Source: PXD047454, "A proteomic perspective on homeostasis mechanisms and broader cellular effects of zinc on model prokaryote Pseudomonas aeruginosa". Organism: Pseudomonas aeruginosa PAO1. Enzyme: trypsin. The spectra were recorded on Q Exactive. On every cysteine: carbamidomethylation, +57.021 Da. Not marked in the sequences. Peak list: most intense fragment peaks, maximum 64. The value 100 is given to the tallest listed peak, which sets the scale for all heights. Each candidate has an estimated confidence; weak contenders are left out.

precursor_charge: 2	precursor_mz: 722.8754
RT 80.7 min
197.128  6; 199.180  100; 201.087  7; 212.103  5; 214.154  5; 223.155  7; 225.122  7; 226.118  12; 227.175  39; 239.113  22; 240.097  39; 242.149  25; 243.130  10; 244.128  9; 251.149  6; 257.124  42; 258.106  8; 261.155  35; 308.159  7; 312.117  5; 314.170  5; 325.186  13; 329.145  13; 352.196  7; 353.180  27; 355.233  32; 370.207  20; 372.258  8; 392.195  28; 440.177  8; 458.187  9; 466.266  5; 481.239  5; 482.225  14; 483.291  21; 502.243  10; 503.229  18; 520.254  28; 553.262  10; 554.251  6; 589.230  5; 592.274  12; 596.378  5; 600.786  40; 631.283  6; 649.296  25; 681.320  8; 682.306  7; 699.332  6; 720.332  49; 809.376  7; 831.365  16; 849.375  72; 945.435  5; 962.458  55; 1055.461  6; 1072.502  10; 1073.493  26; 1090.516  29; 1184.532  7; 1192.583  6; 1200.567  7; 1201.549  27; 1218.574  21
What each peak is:
m/z 261.155: y2 +NK
m/z 392.195: y3 +M
m/z 520.254: y4 +Q
m/z 649.296: y5 +E
m/z 720.332: y6 +A
m/z 849.375: y7 +E
m/z 962.458: y8 +I
m/z 1090.516: y9 +Q
m/z 1218.574: y10 +Q
m/z 227.175: b2 +II
m/z 355.233: b3 +Q
m/z 483.291: b4 +Q
m/z 596.378: b5 +I
m/z 244.128: y2-NH3
m/z 502.243: y4-H2O
m/z 503.229: y4-NH3
m/z 631.283: y5-H2O
m/z 831.365: y7-H2O
m/z 945.435: y8-NH3
m/z 1072.502: y9-H2O
m/z 1073.493: y9-NH3
m/z 1200.567: y10-H2O
m/z 1201.549: y10-NH3
m/z 600.786: y10-H2O²⁺
m/z 466.266: b4-NH3
m/z 199.180: a2
m/z 201.087: int EA
m/z 214.154: int IQ-CO
m/z 240.097: int EQ-H2O
m/z 242.149: int IQ
m/z 257.124: int QQ
m/z 258.106: int EQ
m/z 314.170: int IEA
m/z 329.145: int AEQ
m/z 370.207: int IQQ
m/z 458.187: int EAEQ
Rank 1: IIQQIEAEQMNK, 99%
Explained intensity: 78% | Backbone bonds with an ion: 9 of 11 | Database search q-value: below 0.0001 | Protein's organism: Pseudomonas aeruginosa | Neutral mass: 1443.736 Da